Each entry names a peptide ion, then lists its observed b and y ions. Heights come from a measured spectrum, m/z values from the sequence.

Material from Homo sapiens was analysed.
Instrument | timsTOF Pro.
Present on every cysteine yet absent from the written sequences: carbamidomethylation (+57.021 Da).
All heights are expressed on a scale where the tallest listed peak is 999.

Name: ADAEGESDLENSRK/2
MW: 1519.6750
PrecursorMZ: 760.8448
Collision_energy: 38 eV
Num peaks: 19
258.1085 488 b3
303.2139 376 y2
387.1510 300 b4
390.2459 288 y3
444.1725 552 b5
504.2889 864 y4
573.2151 388 b6
633.3315 670 y5
660.2471 59 b7
746.4155 494 y6
775.2740 59 b8
861.4424 400 y7
888.3582 135 b9
948.4745 999 y8
1017.4007 65 b10
1077.5171 382 y9
1134.5386 376 y10
1263.5812 170 y11
1334.6183 82 y12

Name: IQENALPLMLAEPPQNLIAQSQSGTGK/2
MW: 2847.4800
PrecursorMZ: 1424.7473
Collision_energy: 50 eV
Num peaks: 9
362.2034 754 y4
485.2354 102 b4
556.2725 255 b5
664.3260 591 y7
669.3566 999 b6
1010.5339 133 b9
1194.6552 469 b11
1203.6328 347 y12
1323.6978 112 b12

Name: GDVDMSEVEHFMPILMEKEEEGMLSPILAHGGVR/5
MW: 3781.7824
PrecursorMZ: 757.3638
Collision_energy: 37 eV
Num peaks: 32
263.1483 259 y5^2
274.1874 131 y2
355.2088 231 y7^2
387.1510 434 b4
388.2303 386 y4
460.2773 490 y9^2
503.7932 255 y10^2
518.1915 223 b5
525.2892 442 y5
560.3353 183 y11^2
596.3263 756 y6
625.8555 354 y12^2
654.3663 207 y13^2
689.2761 40 b12^2
709.4104 999 y7
718.8876 191 y14^2
783.4089 302 y15^2
822.4944 462 y8
833.3345 271 b8
847.9302 40 y16^2
911.9777 147 y17^2
919.5472 302 y9
976.4990 127 y18^2
1006.5792 179 y10
1042.0192 211 y19^2
1098.5612 147 y20^2
1099.4360 44 b10
1109.4968 40 b19^2
1119.6633 171 y11
1203.6296 135 y22^2
1377.5449 40 b12
1389.1124 84 b24^2

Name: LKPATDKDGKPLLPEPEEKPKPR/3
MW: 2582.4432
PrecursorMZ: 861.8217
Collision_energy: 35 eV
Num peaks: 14
242.1863 411 b2
490.7798 677 y8^2
497.3195 411 y4
603.8275 455 y10^2
625.4144 255 y5
626.3508 566 b6
632.8666 666 b12^2
689.4086 511 b13^2
765.4379 566 y13^2
980.0253 533 b18^2
980.5524 311 y8
1171.6394 999 y21^2
1206.6477 355 y10
1377.8101 133 b13